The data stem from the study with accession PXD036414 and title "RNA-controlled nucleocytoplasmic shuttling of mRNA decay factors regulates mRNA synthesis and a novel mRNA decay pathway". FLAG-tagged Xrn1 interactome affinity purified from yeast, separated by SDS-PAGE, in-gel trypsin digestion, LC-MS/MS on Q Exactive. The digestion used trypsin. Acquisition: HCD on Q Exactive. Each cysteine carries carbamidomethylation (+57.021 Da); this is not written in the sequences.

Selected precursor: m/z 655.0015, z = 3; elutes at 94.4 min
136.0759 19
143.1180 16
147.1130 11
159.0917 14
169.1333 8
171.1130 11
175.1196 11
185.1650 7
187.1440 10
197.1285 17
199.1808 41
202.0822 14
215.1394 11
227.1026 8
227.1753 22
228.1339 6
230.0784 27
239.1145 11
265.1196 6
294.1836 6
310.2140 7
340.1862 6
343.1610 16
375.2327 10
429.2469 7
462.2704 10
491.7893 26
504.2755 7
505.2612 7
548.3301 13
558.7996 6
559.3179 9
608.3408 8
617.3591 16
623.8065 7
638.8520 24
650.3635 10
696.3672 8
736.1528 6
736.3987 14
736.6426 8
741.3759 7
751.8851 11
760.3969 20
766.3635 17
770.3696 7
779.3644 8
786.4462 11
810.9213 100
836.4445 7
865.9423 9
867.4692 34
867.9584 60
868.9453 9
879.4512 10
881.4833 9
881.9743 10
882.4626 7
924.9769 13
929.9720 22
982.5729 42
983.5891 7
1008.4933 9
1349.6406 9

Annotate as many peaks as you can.
y1 = 175.1196, a2 = 202.0822, b2 = 230.0784, b3 = 343.1610, y3 = 375.2327, y4 = 504.2755, y5 = 617.3591, y10^2+ = 638.8520, y11^2+ = 696.3672, y12-NH3^2+ = 751.8851, y12^2+ = 760.3969, y13^2+ = 810.9213, y14^2+ = 867.4692, y15^2+ = 924.9769

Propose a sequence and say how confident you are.
1. NDITQDQRDFLLETVR - 0.99

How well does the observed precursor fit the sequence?
The deviation from the calculated m/z of 655.0008 is +1.0 ppm.

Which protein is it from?
Essential nuclear protein 1 (ENP1, P38333), residues 430 to 445.

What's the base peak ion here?
Peak m/z 810.9213 -> y13^2+: the last 13 residues (TQDQRDFLLETVR), charge 2+.